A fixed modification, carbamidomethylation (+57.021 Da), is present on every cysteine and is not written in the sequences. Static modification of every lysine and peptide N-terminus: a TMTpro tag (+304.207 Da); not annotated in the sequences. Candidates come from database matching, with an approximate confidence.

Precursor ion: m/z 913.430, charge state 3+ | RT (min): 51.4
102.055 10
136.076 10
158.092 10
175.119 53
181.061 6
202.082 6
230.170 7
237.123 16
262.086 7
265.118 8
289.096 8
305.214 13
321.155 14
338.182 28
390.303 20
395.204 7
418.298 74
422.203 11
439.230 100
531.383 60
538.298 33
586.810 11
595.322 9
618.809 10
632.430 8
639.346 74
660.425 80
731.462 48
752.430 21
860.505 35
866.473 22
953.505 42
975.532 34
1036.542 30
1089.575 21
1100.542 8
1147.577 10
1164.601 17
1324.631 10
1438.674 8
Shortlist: {"LIEAEDNM(+15.99)NCQM(+15.99)SNITVTYR": "confident, 99%"}
Chemical formula: C106[13C]7H185N29[15N]2O41S3
Calculated mass: 2737.2682 Da
Explained intensity: 94%
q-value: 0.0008
Source protein: Small nuclear ribonucleoprotein Sm D3 (SNRPD3, P62318)
Position in protein: 32-51
Taxon: Homo sapiens
Stretches of unproven order: M8-Q11
Identified fragments:
imm E	102.055
imm Y	136.076
y_1-NH3	158.092
y_1	175.119
int. SN	202.082
int. TY-CO	237.123
int. NM(+15.99)	262.086
int. TY	265.118
int. CQ	289.096
intact tag	305.214
y_2-NH3	321.155
y_2	338.182
a_1	390.303
b_1	418.298
y_3-NH3	422.203
y_3	439.230
b_2	531.383
y_4	538.298
a_3	632.430
y_5	639.346
b_3	660.425
b_4	731.462
y_6	752.430
b_5	860.505
y_7	866.473
y_8	953.505
b_6	975.532
y_9-CH4SO	1036.542
b_7	1089.575
y_9	1100.542
y_10-CH4SO	1164.601
y_11-CH4SO	1324.631
y_12-CH4SO	1438.674

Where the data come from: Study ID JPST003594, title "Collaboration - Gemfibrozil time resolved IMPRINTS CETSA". The sample material stems from Homo sapiens. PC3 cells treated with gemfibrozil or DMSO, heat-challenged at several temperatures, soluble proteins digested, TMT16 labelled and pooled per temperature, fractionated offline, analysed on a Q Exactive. Conditions of this sample: strain: PC3; fraction: 7. Proteolytic enzyme: trypsin. Peptides were fragmented with HCD and the spectra were recorded on Q Exactive.